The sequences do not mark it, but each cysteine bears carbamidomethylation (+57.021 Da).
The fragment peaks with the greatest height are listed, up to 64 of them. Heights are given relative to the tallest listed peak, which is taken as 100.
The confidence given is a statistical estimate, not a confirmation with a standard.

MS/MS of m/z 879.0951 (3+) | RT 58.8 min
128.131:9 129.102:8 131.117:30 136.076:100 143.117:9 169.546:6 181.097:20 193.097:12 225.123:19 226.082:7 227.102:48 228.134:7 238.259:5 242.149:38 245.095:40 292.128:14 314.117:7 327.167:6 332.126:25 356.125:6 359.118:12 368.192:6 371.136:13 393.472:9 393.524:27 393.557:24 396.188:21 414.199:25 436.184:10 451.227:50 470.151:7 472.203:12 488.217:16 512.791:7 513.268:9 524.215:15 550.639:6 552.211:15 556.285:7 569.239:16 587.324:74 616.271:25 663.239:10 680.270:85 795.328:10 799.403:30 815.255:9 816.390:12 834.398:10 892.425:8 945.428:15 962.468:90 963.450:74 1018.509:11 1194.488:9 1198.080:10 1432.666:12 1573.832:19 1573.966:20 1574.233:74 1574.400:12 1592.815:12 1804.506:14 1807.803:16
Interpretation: IQNDELYLEGIRNDYPDNLQGR
Probability correct: 60%
Labelled peaks:
587.324: y(5)
799.403: y(7)
962.468: y(8)
1018.509: y(17)^2+
242.149: b(2)
225.123: b(2)-NH3
359.118: int(NDE)
472.203: int(NDEL)
136.076: Y immonium
Looks chimeric with: AGLGDVYSAEPM(ox)SGYQP, charge 2, m/z 879.39; its peaks: b(5) 414.199, b(6) 513.268, y(7) 795.328, b(9) 834.398

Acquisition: The sample was sourced from Schistosoma mansoni. Experimental condition: material: esophageal fragment of adult worm; time: adult, 45 days after mouse infection. Digestion of the proteins employed trypsin. Analysis was carried out on Q Exactive HF.